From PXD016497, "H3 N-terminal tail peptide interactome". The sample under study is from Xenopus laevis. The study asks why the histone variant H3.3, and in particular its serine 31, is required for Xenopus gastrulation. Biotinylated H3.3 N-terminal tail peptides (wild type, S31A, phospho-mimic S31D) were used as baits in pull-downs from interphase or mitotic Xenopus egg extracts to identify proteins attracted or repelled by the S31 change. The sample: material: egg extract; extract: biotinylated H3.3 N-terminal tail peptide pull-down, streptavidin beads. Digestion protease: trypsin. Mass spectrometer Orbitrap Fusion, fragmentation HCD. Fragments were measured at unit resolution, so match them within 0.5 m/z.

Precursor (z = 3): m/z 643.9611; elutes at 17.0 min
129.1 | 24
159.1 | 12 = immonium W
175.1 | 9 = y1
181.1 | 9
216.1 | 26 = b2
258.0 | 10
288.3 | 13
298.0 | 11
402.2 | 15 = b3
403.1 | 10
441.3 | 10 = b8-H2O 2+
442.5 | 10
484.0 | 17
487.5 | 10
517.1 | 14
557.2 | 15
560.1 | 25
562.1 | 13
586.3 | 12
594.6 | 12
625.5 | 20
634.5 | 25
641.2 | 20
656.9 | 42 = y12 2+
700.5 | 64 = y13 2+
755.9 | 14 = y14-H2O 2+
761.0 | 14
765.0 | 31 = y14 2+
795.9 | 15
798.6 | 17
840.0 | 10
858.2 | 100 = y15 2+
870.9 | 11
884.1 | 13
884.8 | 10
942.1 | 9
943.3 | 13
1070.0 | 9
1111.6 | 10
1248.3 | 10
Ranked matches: {"SQWESPSPAPSNRDSER": "probable, 90%"}
Elemental formula: C79H120N26O31
Matched intensity: 44%